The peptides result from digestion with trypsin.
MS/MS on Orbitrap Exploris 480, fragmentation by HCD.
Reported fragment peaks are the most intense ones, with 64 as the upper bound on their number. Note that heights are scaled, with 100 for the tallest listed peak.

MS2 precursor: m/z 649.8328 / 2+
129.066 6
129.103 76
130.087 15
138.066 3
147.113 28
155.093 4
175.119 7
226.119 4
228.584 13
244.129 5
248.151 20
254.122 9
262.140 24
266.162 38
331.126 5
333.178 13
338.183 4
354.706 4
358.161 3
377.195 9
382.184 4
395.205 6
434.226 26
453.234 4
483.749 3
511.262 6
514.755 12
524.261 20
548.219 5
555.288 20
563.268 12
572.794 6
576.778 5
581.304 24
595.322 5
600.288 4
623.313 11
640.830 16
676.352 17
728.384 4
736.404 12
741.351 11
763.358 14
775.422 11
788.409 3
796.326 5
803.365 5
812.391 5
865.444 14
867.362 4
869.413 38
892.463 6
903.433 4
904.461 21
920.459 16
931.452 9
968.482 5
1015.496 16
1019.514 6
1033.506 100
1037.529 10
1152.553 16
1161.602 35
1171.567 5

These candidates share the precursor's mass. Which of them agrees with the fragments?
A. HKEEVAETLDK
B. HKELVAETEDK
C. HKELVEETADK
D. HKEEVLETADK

D

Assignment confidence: very strong
Ion assignments: y9 = 1033.506; y1-H2O = 129.103; b2 = 266.162; y10 = 1161.602; y1 = 147.113; y4 = 434.226; y2 = 262.140; y10^2 = 581.304; y8 = 904.461; b2-H2O = 248.151; y6 = 676.352; y9-H2O = 1015.496; b10 = 1152.553; precursor-H2O^2 = 640.830; y1-NH3 = 130.087; b7 = 865.444; y3 = 333.178; y5 = 563.268; b6 = 736.404; b5 = 623.313; y7 = 775.422; b9 = 1037.529; b3-H2O = 377.195; y10-NH3^2 = 572.794; b3 = 395.205; b9-H2O = 1019.514; a5 = 595.322; y2-H2O = 244.129; b10^2 = 576.778; b8^2 = 483.749; int. EEV = 358.161